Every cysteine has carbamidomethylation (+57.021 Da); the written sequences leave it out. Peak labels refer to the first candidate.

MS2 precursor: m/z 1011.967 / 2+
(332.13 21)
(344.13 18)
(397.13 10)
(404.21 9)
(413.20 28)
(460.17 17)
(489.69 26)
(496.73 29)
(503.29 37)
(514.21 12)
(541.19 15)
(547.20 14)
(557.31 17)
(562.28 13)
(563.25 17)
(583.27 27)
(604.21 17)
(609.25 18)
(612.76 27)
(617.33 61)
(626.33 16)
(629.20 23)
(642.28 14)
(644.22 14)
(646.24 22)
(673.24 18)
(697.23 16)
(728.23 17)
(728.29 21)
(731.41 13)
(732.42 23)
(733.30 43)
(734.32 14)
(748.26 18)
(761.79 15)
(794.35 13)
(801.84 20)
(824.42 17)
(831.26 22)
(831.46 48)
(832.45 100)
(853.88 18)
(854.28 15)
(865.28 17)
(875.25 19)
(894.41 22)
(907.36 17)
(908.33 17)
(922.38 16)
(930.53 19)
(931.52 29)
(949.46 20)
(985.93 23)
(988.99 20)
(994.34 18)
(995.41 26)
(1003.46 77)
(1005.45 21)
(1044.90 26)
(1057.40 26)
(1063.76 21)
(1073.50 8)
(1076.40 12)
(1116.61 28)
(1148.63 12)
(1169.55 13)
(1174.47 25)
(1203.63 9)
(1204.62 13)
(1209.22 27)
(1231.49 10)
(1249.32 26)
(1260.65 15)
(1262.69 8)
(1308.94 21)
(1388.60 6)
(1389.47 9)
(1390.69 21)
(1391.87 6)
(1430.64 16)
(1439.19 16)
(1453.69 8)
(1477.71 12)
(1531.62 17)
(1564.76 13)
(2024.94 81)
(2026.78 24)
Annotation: {"404.21": "y3+", "460.17": "b4+", "503.29": "y4+", "547.20": "b5+", "617.33": "y5+", "831.46": "y7+", "930.53": "y8+", "1003.46": "prec-NH3++", "1076.40": "b10-NH3+", "1116.61": "y9+", "1174.47": "b11-H2O+", "1203.63": "y10+", "1260.65": "y11+", "1388.60": "b13-H2O+"}
Peptide call: TDNESSEGSWVTLNVQEK
Probability: 99%
Formula: C84H131N23O35
Calculated monoisotopic mass: 2021.9178 Da
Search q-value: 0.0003
Protein's organism: Mus musculus
Observed mass: 2021.919 Da
Order not shown by the fragments: T1-E4, S6-E7, T12-L13, Q16-K18

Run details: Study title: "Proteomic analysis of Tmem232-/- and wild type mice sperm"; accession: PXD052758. Sample organism: Mus musculus. Experimental condition: material: sperm from caudal epididymis; time: 8 weeks old; multiplexed genotypes: Tmem232 knockout and wild type. Cleaved with trypsin. Measurements were performed with timsTOF Pro as the instrument. Charge deconvolution was applied to those fragments whose charge was readable.